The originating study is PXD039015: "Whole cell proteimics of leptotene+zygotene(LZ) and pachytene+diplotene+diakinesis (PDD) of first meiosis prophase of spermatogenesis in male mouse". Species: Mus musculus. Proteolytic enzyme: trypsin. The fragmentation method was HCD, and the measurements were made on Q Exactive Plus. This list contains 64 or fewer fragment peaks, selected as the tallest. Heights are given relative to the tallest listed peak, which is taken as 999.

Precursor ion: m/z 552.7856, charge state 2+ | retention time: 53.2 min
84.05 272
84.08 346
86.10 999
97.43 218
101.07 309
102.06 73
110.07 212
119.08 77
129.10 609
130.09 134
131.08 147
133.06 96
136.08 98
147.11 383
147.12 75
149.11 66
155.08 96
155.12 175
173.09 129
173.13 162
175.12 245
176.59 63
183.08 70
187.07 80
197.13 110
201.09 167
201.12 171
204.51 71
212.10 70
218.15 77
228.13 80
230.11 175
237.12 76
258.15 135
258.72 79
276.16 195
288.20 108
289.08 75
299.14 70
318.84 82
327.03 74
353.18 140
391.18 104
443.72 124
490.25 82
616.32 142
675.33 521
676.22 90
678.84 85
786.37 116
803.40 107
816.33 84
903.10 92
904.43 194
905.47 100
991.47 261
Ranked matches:
  LSTQGQVDEK - fairly confident
PTMs: none
Mass error: +9.8 ppm
Intensity explained: 61%
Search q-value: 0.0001
Protein's organism: Mus musculus
Ions assigned: 84.05 is E-H2O immonium; 84.08 is K-NH3 immonium; 86.10 is L/I immonium; 101.07 is Q immonium; 102.06 is E immonium; 129.10 is y1-H2O; 130.09 is y1-NH3; 147.11 is y1; 173.13 is a2; 201.12 is b2; 212.10 is int(TQ-H2O); 228.13 is int(QV); 230.11 is int(TQ); 258.15 is y2-H2O; 276.16 is y2; 391.18 is y3; 443.72 is y8-H2O++; 490.25 is y4; 675.33 is y6; 786.37 is y7-NH3; 803.40 is y7; 904.43 is y8; 991.47 is y9